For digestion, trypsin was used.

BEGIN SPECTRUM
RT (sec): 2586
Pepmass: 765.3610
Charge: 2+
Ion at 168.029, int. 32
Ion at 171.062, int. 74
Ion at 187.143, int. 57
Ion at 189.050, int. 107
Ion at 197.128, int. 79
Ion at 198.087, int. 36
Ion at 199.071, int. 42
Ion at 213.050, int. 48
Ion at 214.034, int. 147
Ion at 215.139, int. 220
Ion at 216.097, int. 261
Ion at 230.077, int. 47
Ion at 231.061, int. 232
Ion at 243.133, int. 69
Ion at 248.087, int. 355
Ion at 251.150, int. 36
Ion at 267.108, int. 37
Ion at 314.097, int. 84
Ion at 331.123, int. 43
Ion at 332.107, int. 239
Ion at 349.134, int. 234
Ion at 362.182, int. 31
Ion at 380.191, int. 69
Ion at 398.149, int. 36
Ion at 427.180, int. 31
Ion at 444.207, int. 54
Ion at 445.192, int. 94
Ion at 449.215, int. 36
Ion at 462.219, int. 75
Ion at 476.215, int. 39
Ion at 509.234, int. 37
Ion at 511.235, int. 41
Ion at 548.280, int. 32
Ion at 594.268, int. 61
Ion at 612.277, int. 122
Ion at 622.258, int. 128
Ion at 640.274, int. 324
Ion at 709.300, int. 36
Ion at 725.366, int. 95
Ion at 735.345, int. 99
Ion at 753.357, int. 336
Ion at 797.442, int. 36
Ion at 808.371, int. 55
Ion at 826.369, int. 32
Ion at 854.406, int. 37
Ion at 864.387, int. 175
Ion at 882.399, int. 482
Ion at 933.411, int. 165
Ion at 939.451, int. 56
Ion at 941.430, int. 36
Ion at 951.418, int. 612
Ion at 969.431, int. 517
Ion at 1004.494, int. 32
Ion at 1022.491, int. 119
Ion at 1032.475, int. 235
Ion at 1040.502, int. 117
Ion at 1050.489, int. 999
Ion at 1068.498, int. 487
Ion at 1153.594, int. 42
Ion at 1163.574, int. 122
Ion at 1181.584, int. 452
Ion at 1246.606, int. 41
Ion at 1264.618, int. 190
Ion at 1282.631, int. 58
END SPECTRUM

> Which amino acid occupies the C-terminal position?
D (aspartate).

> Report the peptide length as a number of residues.
A total of 13 residues.

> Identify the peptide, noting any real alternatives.
ELMEHLESVLTND 0.98

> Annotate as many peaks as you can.
198.087 internal-TN-H2O
215.139 a(2)
216.097 internal-TN
230.077 y(2)-H2O
231.061 y(2)-NH3
243.133 b(2)
248.087 y(2)
251.150 internal-HL
267.108 internal-EH
331.123 y(3)-H2O
332.107 y(3)-NH3
349.134 y(3)
362.182 internal-EHL-H2O
380.191 internal-EHL
398.149 internal-MEH
444.207 y(4)-H2O
445.192 y(4)-NH3
462.219 y(4)
476.215 b(8)-H2O^2
509.234 internal-EHLE
511.235 internal-LMEH
612.277 a(5)
622.258 b(5)-H2O
640.274 b(5)
725.366 a(6)
735.345 b(6)-H2O
753.357 b(6)
854.406 a(7)
864.387 b(7)-H2O
882.399 b(7)
941.430 a(8)
951.418 b(8)-H2O
969.431 b(8)
1040.502 a(9)
1050.489 b(9)-H2O
1068.498 b(9)
1153.594 a(10)
1163.574 b(10)-H2O
1181.584 b(10)
1264.618 b(11)-H2O
1282.631 b(11)

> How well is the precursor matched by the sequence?
Error in ppm: -0.3 (calculated m/z 765.3612).

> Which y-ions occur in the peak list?
y2, y3 and y4.

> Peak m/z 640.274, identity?
For m/z 640.274, the assignment is b(5): the first 5 residues (ELMEH), charge 1+.